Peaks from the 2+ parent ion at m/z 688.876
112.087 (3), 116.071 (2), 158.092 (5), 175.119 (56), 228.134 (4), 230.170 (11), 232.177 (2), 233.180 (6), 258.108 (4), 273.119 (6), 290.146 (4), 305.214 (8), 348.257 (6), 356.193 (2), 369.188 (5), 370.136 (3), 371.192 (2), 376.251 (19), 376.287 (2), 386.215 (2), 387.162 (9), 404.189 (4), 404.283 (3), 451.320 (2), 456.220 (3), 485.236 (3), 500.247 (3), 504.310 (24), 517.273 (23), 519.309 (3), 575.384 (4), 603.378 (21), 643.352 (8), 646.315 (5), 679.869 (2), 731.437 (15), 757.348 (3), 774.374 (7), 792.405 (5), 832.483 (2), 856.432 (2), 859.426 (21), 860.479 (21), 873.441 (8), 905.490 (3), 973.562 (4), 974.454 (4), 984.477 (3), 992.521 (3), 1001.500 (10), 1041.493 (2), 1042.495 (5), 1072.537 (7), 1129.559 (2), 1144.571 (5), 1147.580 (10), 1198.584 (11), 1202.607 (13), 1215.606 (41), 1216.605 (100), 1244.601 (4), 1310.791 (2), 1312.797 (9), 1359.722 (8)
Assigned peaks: R-NH3 immonium 112.087, y(1)-NH3+ 158.092, y(1)+ 175.119, int QV 228.134, int QE 258.108, y(2)-NH3+ 273.119, y(2)+ 290.146, cleaved tag 305.214, a(1)+ 348.257, int QVQ 356.193, int QEL 371.192, b(1)+ 376.251, y(3)-NH3+ 387.162, y(3)+ 404.189, int QVQE 485.236, y(4)-NH3+ 500.247, b(2)+ 504.310, y(4)+ 517.273, a(3)+ 575.384, b(3)+ 603.378, y(5)+ 646.315, p-H2O++ 679.869, b(4)+ 731.437, y(6)-NH3+ 757.348, y(6)+ 774.374, a(5)+ 832.483, b(5)+ 860.479, y(7)+ 873.441, b(6)+ 973.562, y(8)-NH3+ 984.477, y(8)+ 1001.500
Top hit: (+304.21)-AQVQELNDR
Match confidence: 0.99
Competing matches: none close
Calculated mass: 1375.7380 Da
Explained intensity: 48%
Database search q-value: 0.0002
Taxon: Mus musculus
Precursor neutral mass: 1375.737 Da
Residues the ladder does not order: none

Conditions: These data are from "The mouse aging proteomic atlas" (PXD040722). organism=Mus musculus. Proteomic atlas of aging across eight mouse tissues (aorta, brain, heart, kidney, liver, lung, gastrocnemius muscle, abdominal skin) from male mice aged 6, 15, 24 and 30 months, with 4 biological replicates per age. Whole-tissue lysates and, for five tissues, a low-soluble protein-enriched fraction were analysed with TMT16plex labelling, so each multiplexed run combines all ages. The sample: strain: C57BL/6J; genotype: wild type; mixed in run: ages 6, 15, 24 and 30 months. Protein cleavage by trypsin. MS used: Orbitrap Fusion Lumos.